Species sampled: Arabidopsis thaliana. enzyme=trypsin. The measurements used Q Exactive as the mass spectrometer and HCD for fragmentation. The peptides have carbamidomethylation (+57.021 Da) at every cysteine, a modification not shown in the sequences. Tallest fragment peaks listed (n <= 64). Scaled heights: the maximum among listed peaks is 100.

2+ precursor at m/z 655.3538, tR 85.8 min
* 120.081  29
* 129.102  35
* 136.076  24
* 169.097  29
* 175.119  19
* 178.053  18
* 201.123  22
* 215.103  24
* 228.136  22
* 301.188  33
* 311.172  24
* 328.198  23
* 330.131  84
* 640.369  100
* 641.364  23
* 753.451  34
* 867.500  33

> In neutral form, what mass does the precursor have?
The m/z less the proton mass (1.00728), all multiplied by 2, is 1308.693 Da.

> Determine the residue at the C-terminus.
Lysine, written K.

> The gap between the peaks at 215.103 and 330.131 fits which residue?
The observed gap, 115.028, agrees with the residue mass of aspartate (D), 115.027.

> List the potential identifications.
VDDLNLPEIGPK - 0.99

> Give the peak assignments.
301.188 → y3 +GPK
640.369 → y6 +PEI
753.451 → y7 +L
867.500 → y8 +N
215.103 → b2 +VD
330.131 → b3 +D
129.102 → y1-H2O
228.136 → internal-LN

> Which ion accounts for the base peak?
The signal at m/z 640.369 is annotated y6: the last 6 residues (PEIGPK), charge 1+.

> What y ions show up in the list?
y3, y6, y7 and y8.

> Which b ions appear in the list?
b2 and b3.

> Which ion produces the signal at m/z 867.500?
m/z 867.500 corresponds to y8, i.e. the last 8 residues (NLPEIGPK), charge 1+.